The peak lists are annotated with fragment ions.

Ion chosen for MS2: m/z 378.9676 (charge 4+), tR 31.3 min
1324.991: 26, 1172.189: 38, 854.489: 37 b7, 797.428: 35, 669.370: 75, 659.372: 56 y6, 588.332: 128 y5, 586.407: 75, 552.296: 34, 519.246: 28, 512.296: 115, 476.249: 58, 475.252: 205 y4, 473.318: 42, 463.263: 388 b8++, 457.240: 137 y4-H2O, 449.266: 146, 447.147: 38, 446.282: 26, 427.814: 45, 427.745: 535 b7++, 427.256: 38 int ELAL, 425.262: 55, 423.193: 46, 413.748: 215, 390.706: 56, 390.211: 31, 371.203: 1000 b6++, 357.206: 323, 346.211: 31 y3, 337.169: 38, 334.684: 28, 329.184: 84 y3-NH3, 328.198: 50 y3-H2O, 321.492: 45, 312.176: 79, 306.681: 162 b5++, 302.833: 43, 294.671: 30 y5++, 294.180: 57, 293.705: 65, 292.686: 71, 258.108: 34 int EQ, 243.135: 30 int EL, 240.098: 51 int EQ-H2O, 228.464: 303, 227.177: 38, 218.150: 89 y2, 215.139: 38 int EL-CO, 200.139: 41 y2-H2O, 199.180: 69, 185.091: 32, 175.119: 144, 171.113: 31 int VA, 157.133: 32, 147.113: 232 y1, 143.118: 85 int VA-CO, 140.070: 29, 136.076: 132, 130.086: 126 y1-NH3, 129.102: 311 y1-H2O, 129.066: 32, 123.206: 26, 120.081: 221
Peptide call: RRVAEELALEQAK [very strong, 99%]
Modifications: none | Formula: C64H113N21O21 | Mass error: -0.5 ppm | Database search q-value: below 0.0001 | Protein's organism: Homo sapiens | Precursor neutral mass: 1511.841 Da

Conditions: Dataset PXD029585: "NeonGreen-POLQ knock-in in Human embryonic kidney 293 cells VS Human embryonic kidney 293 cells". Sample source (organism): Homo sapiens. Sample details: strain: HEK-293T; material: nuclear extract; extract: mNeonGreen-Trap immunoprecipitation. Digestion of the proteins employed trypsin. Acquisition details: instrument Orbitrap Exploris 480, fragmentation HCD.